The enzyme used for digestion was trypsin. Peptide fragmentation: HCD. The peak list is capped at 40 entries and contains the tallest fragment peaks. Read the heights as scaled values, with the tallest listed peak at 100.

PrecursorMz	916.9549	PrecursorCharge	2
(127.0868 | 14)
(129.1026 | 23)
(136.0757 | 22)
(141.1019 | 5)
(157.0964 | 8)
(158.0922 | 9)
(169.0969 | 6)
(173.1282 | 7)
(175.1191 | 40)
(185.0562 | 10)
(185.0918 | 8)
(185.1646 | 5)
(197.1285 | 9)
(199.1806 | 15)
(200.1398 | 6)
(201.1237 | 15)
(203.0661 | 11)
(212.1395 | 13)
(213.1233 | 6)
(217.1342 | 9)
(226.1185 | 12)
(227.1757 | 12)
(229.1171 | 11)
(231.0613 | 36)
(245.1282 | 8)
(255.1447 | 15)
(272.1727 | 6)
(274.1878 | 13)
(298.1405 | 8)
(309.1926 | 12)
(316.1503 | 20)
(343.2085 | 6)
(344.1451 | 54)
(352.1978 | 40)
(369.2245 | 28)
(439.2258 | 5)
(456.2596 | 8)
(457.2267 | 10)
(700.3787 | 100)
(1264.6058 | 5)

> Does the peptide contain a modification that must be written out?
Negative.

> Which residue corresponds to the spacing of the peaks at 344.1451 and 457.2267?
The separation is 113.0816, consistent with leucine or isoleucine (L/I) at residue mass 113.0841.

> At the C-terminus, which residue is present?
Arginine, written R.

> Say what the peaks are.
y1+: 175.1191
y2+: 272.1727
y3+: 369.2245
y4+: 456.2596
y6+: 700.3787
b2+: 231.0613
b3+: 344.1451
b4+: 457.2267
y1-NH3+: 158.0922
y2-NH3+: 255.1447
y3-NH3+: 352.1978
a2+: 203.0661
a3+: 316.1503
int(SP-CO): 157.0964
int(LS-CO): 173.1282
int(SP): 185.0918
int(LL-CO): 199.1806
int(LS): 201.1237
int(PF-CO): 217.1342
int(LL): 227.1757
int(DL): 229.1171
int(PF): 245.1282

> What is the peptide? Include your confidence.
DDLLLSDVFDPFSPPR (prob. 0.99)

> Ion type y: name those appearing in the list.
y1, y2, y3, y4 and y6.

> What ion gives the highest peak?
Identity of m/z 700.3787: y6+ - the last 6 residues (PFSPPR), charge 1+.

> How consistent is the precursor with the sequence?
The theoretical value, m/z 916.9569, yields a relative error of -2.2 ppm.